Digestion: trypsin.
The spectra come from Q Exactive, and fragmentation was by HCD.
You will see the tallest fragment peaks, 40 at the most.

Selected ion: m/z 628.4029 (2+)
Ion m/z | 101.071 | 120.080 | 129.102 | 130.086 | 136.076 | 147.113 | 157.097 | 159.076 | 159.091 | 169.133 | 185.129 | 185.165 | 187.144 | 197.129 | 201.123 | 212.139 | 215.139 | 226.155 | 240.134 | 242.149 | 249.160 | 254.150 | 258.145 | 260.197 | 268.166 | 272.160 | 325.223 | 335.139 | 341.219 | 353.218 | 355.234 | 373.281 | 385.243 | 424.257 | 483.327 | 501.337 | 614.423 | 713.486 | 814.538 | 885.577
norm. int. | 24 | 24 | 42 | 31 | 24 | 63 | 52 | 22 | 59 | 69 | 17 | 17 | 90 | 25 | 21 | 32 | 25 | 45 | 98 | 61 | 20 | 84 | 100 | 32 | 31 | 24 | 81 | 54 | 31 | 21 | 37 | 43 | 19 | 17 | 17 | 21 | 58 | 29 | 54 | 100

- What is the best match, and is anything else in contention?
  VGTIATVLQLLK, firm

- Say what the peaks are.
  147.113 y1 +K
260.197 y2 +L
373.281 y3 +L
501.337 y4 +Q
614.423 y5 +L
713.486 y6 +V
814.538 y7 +T
885.577 y8 +A
157.097 b2 +VG
258.145 b3 +T
130.086 y1-NH3
483.327 y4-H2O
240.134 b3-H2O
353.218 b4-H2O
424.257 b5-H2O
129.102 a2
159.076 int(GT)
185.129 int(IA)
187.144 int(TI-CO)
197.129 int(TI-H2O)
201.123 int(TV)
215.139 int(TI)
242.149 int(LQ)
254.150 int(GTI-H2O)
272.160 int(GTI)
341.219 int(VLQ)
355.234 int(LQL)
385.243 int(IATV)
101.071 immonium Q

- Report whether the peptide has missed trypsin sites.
  No.

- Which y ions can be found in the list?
  y1, y2, y3, y4, y5, y6, y7 and y8.

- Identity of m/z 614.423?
  Ion: y5. m/z: 614.423. Corresponds to the last 5 residues (LQLLK), charge 1+.